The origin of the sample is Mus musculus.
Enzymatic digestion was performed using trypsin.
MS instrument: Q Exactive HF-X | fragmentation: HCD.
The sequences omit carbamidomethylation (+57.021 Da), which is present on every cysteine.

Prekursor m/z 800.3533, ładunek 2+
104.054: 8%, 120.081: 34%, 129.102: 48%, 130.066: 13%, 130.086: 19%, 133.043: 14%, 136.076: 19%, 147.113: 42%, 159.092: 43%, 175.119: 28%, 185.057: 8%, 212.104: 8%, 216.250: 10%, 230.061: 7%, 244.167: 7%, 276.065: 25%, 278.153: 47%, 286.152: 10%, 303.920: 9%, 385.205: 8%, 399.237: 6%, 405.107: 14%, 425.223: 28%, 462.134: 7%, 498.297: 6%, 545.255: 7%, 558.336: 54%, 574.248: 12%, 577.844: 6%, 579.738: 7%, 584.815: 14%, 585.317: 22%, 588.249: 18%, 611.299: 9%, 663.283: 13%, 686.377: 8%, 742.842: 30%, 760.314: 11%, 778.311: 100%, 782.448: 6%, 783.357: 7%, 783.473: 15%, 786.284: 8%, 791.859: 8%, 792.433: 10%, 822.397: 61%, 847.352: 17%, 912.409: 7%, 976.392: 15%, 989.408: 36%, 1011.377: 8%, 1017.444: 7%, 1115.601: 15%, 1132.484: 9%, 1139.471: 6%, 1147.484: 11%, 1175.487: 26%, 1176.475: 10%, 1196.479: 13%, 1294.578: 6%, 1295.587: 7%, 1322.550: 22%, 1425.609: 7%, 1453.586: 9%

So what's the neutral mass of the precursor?
1598.692 Da, calculated as (m/z − 1.00728) × 2.

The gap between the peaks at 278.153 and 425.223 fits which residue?
Peak-to-peak difference 147.070; matches phenylalanine (F), residue mass 147.068.

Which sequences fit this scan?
{"DGNYRGDPNWFMK": 0.99}

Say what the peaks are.
b7 at 778.311; y6 at 822.397; y1-H2O at 129.102; y2 at 278.153; imm(W) at 159.092; y1 at 147.113; b9 at 989.408; imm(F) at 120.081; y12++ at 742.842; y3 at 425.223; b10 at 1175.487; b11 at 1322.550; imm(Y) at 136.076; y1-NH3 at 130.086; b10++ at 588.249; b6 at 663.283; a10 at 1147.484; b12 at 1453.586; y4 at 611.299; PN internal at 212.104; imm(M) at 104.054; y10-H2O at 1295.587; b10-NH3++ at 579.738; a12 at 1425.609